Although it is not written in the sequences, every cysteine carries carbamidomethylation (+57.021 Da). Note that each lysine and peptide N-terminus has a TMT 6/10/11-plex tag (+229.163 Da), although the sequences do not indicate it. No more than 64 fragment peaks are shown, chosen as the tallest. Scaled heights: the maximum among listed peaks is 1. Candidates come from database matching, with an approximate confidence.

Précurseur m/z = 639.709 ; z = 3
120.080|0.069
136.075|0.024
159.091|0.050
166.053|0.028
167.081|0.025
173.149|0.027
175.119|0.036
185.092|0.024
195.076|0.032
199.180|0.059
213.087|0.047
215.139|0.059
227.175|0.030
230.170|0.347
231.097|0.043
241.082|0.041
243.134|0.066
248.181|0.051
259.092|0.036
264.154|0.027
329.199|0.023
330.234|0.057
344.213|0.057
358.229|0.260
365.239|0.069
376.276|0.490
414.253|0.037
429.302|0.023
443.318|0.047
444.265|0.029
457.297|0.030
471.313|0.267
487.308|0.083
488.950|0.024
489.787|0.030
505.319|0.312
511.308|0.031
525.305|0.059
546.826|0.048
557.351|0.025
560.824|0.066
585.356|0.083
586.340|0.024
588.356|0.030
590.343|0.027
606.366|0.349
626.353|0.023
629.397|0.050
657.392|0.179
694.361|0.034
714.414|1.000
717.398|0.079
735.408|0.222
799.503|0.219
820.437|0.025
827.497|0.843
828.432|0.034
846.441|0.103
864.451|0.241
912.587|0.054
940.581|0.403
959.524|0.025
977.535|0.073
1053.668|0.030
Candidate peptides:
* QLWGLLIEETEK (firm, 99%)
PTMs: only the fixed ones
Calculated mass: 1916.1025 Da
Share of listed intensity explained: 84%
Bonds covered: 11 of 11
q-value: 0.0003
Protein: Spectrin beta chain (Sptbn1, A6JQC5)
Location: 1572-1583
Organism: Rattus norvegicus
Residues whose order the peaks leave open: none
Peak assignments:
120.080|0.069 <n/a>
136.075|0.024 <n/a>
159.091|0.050 <Imm-W>
166.053|0.028 <n/a>
167.081|0.025 <n/a>
173.149|0.027 <n/a>
175.119|0.036 <n/a>
185.092|0.024 <n/a>
195.076|0.032 <n/a>
199.180|0.059 <int. LL-CO>
213.087|0.047 <int. ET-H2O>
215.139|0.059 <int. IE-CO>
227.175|0.030 <int. LL>
230.170|0.347 <tag ion>
231.097|0.043 <int. ET>
241.082|0.041 <int. EE-H2O>
243.134|0.066 <int. IE>
248.181|0.051 <n/a>
259.092|0.036 <int. EE>
264.154|0.027 <n/a>
329.199|0.023 <n/a>
330.234|0.057 <a1>
344.213|0.057 <n/a>
358.229|0.260 <b1>
365.239|0.069 <n/a>
376.276|0.490 <y1>
414.253|0.037 <n/a>
429.302|0.023 <n/a>
443.318|0.047 <a2>
444.265|0.029 <n/a>
457.297|0.030 <n/a>
471.313|0.267 <b2>
487.308|0.083 <y2-H2O>
488.950|0.024 <n/a>
489.787|0.030 <n/a>
505.319|0.312 <y2>
511.308|0.031 <n/a>
525.305|0.059 <n/a>
546.826|0.048 <n/a>
557.351|0.025 <n/a>
560.824|0.066 <n/a>
585.356|0.083 <n/a>
586.340|0.024 <n/a>
588.356|0.030 <y3-H2O>
590.343|0.027 <n/a>
606.366|0.349 <y3>
626.353|0.023 <n/a>
629.397|0.050 <a3>
657.392|0.179 <b3>
694.361|0.034 <n/a>
714.414|1.000 <b4>
717.398|0.079 <y4-H2O>
735.408|0.222 <y4>
799.503|0.219 <a5>
820.437|0.025 <n/a>
827.497|0.843 <b5>
828.432|0.034 <n/a>
846.441|0.103 <y5-H2O>
864.451|0.241 <y5>
912.587|0.054 <a6>
940.581|0.403 <b6>
959.524|0.025 <y6-H2O>
977.535|0.073 <y6>
1053.668|0.030 <b7>

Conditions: Taxonomy: Rattus norvegicus. Recorded for this sample: material: whole brain. Enzyme used for proteolysis: trypsin. Which instrument and fragmentation? Orbitrap Fusion and HCD.